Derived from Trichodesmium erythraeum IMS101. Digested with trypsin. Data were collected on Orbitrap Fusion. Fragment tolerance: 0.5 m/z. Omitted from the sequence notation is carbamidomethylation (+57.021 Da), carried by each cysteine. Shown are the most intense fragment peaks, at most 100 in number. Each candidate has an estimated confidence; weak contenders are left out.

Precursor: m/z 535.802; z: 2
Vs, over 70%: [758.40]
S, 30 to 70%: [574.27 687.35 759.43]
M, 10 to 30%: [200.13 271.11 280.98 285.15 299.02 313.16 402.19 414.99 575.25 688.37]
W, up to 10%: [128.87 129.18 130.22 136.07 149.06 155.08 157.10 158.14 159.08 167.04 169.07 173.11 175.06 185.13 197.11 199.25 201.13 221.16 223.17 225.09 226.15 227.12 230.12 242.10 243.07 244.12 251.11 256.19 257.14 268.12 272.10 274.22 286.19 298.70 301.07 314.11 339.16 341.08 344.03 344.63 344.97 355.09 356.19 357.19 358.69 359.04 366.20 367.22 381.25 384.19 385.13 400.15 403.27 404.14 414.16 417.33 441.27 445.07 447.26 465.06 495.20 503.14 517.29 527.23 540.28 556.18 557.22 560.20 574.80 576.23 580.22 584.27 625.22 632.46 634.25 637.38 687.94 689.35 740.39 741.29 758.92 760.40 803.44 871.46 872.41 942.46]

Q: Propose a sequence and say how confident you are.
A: AGAIAIGDQVR - very strong, 99%

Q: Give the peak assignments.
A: y7 = 758.40 | y5 = 574.27 | y6 = 687.35 | b3 = 200.13 | y3 = 402.19 | a4 = 285.15 | b4 = 313.16 | y8 = 871.46 | y1-H2O = 157.10 | y1 = 175.06 | b5 or y3-H2O = 384.19 | a5 = 356.19 | y4 = 517.29 | y3 isotope = 403.27 | y8 isotope = 872.41 | y2-H2O = 256.19 | b2 = 129.18 | y9 = 942.46 | y5-NH3 = 557.22 | b5-H2O = 366.20

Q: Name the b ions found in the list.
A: b2, b3 and b4.